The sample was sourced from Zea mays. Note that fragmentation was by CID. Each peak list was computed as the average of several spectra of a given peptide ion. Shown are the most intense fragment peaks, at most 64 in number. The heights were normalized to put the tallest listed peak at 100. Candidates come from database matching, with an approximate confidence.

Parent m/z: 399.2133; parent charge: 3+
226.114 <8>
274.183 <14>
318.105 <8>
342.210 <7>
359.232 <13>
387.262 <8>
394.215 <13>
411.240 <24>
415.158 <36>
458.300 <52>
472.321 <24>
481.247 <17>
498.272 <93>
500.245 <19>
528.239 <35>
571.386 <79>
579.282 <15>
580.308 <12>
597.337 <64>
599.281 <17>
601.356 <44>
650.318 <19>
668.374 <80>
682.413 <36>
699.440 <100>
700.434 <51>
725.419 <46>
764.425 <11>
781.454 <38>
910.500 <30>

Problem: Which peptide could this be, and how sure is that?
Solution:
1. PGMELAVSHVR - 99%

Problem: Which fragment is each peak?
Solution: y2 274.183; internal GME 318.105; y3-NH3 394.215; y3 411.240; b4 415.158; y4-NH3 481.247; y4 498.272; a5 500.245; b5 528.239; y5-NH3 580.308; y5 597.337; b6 599.281; y6 668.374; y7-NH3 764.425; y7 781.454; y8 910.500

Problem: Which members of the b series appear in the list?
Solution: b4, b5 and b6.

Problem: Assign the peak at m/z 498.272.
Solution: Ion: y4. m/z: 498.272. Corresponds to the last 4 residues (SHVR), charge 1+.

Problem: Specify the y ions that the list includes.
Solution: y2, y3, y4, y5, y6, y7 and y8.